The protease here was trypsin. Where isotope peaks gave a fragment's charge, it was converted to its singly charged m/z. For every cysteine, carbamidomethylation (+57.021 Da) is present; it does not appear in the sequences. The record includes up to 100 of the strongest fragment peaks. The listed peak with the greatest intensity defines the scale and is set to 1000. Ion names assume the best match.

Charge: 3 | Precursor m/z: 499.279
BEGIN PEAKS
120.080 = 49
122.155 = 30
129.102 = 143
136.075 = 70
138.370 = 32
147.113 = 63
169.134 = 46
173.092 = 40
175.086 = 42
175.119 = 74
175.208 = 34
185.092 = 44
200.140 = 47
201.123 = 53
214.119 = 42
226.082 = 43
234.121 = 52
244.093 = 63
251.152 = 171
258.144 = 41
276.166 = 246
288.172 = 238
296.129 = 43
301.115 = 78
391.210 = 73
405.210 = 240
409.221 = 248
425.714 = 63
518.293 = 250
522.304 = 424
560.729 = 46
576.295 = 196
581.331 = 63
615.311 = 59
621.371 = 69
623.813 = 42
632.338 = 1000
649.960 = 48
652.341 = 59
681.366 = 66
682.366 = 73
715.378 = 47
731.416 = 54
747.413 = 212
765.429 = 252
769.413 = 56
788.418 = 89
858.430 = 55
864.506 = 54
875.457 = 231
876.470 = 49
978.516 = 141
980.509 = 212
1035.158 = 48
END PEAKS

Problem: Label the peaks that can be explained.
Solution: y1 at 175.12; internal VN at 214.12; b2 at 251.15; y2 at 276.17; b4-H2O at 391.21; y3 at 405.21; b4 at 409.22; y4 at 518.29; b5 at 522.30; y5-NH3 at 615.31; b6 at 621.37; y5 at 632.34; b13-H2O++ at 652.34; y6 at 731.42; b8-H2O at 747.41; b8 at 765.43; y7 at 788.42; y8-NH3 at 858.43; b9 at 864.51; y8 at 875.46

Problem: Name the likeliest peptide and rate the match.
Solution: IHSAIVSGVNLETR, 99%